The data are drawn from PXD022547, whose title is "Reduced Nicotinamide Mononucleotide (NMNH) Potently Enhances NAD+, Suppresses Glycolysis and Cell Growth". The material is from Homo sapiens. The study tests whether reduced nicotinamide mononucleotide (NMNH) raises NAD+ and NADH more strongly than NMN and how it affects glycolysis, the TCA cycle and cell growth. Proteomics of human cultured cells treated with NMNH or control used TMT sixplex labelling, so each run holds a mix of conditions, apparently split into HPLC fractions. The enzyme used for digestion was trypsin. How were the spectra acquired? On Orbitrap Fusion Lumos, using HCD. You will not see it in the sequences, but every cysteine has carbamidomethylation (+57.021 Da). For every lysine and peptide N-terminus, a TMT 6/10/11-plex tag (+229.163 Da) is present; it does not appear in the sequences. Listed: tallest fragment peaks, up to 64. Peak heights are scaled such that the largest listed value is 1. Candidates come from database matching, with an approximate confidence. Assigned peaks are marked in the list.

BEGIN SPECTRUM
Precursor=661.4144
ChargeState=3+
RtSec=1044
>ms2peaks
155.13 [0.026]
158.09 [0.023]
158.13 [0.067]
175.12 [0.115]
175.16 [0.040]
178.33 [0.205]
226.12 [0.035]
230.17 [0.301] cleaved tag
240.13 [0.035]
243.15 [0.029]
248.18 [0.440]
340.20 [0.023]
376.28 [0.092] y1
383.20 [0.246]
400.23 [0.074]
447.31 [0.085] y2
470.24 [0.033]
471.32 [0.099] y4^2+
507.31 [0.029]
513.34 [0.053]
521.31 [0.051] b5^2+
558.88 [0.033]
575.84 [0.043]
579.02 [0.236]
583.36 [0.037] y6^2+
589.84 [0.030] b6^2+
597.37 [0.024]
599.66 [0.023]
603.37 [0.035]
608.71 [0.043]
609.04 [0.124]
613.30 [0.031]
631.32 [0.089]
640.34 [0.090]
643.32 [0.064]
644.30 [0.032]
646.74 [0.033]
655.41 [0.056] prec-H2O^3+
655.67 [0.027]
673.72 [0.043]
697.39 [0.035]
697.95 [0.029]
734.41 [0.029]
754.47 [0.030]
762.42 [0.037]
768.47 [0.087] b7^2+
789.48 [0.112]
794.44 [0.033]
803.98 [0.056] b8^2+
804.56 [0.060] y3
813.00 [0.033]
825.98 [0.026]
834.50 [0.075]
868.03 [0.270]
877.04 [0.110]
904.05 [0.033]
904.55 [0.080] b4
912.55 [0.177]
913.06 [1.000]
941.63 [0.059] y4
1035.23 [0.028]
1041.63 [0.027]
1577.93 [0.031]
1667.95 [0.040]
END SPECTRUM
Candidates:
  KTESHHKAK, probability 90%
Modifications: only the fixed ones
Molecular formula: C77[13C]16H156N20[15N]4O22
Calculated monoisotopic mass: 1981.2244 Da
Share of listed intensity explained: 19%
Observed mass: 1981.221 Da